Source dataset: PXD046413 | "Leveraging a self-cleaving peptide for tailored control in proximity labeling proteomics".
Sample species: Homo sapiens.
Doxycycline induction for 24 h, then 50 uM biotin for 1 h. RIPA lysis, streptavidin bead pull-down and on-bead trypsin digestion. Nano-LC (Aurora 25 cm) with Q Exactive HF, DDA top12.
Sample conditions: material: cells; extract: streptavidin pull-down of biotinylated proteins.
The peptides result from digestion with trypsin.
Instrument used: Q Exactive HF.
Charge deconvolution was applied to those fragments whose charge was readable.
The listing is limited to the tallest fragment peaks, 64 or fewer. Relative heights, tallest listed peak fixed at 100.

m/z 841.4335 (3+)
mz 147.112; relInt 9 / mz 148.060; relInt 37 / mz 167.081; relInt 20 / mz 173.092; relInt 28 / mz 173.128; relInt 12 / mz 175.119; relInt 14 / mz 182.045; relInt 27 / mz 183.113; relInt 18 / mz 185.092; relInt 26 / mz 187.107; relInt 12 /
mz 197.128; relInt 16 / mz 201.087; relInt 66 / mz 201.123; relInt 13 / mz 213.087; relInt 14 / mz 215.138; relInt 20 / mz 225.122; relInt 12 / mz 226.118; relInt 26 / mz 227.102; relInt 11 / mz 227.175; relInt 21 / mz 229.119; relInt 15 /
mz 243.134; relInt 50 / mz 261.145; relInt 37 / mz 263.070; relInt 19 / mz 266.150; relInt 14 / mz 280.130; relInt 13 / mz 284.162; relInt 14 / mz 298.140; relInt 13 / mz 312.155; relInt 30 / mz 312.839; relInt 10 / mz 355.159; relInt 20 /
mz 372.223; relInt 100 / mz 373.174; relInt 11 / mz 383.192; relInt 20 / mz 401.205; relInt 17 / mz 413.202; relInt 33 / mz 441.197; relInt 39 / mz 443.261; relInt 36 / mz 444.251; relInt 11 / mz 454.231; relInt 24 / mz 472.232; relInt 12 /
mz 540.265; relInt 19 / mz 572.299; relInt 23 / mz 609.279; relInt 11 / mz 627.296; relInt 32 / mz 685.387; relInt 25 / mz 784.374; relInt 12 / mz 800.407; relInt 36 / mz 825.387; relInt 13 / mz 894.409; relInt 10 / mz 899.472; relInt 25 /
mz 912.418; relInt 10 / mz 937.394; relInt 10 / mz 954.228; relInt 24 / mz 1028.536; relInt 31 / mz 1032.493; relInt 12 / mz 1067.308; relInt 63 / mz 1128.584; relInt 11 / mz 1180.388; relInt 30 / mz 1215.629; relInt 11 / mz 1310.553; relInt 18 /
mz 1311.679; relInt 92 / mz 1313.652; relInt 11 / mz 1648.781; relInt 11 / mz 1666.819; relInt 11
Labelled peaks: 147.112 is y1 | 372.223 is y4 | 443.261 is y5 | 685.387 is y7 | 800.407 is y8 | 899.472 is y9 | 1028.536 is y10 | 1311.679 is y13 | 201.087 is b2 | 401.205 is b4 | 472.232 is b5 | 912.418 is b9 | 201.123 is y2-NH3 | 383.192 is b4-H2O | 454.231 is b5-H2O | 894.409 is b9-H2O | 173.092 is a2 | 226.118 is int APG | 266.150 is int PSV-H2O | 284.162 is int PSV | 312.155 is int PDV | 413.202 is int PSVE | 441.197 is int PDVE | 540.265 is int PDVEV | 627.296 is int PDVEVS
Peptide call: AEVTAPDVEVSLPSVEVDVE[Methyl]APGAK [0.45] / AEVTAPDVEVSLPSVEVD[Methyl]VEAPGAK [0.20]